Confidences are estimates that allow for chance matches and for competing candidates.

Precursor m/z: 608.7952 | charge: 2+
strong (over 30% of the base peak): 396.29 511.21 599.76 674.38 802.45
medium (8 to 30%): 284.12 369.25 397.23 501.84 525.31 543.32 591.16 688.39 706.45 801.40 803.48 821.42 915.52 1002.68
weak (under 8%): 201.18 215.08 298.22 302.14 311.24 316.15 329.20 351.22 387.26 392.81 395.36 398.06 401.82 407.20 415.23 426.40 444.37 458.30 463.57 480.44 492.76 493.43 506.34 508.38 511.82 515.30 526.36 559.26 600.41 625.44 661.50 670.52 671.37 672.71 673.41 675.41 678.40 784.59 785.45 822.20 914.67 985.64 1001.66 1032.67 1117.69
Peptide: VDSIQYDPNR(+10)
Confidence in the match: very high, 99%
Other candidates: n/a
Modifications: a heavy SILAC label on R10 | Calculated monoisotopic mass: 1215.5759 Da | Matched intensity: 81% | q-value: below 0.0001 | Precursor neutral mass: 1215.576 Da
Peak identities:
| m/z | ion |
|---|---|
| 215.08 | b2 |
| 284.12 | b3-H2O |
| 302.14 | b3 |
| 387.26 | a4 |
| 392.81 | y6-H2O^2 |
| 396.29 | y3 |
| 401.82 | y6^2 |
| 415.23 | b4 |
| 492.76 | y8-H2O^2 |
| 501.84 | y8^2 |
| 511.21 | y4 |
| 525.31 | b5-H2O |
| 543.32 | b5 |
| 559.26 | y9^2 |
| 599.76 | p-H2O^2 |
| 674.38 | y5 |
| 675.41 | y5+i |
| 678.40 | a6 |
| 688.39 | b6-H2O |
| 706.45 | b6 |
| 785.45 | y6-NH3 |
| 802.45 | y6 |
| 803.48 | y6+i |
| 821.42 | b7 |
| 915.52 | y7 |
| 1002.68 | y8 |
| 1032.67 | b9 |
| 1117.69 | y9 |

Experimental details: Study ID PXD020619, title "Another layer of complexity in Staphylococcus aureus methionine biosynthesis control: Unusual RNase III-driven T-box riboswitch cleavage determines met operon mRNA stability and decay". In terms of species, the sample is from Staphylococcus aureus subsp. aureus str. Newman. The proteins had been digested by trypsin. The spectra were recorded with CID fragmentation. Low-resolution MS/MS; allow 0.5 m/z on fragment masses.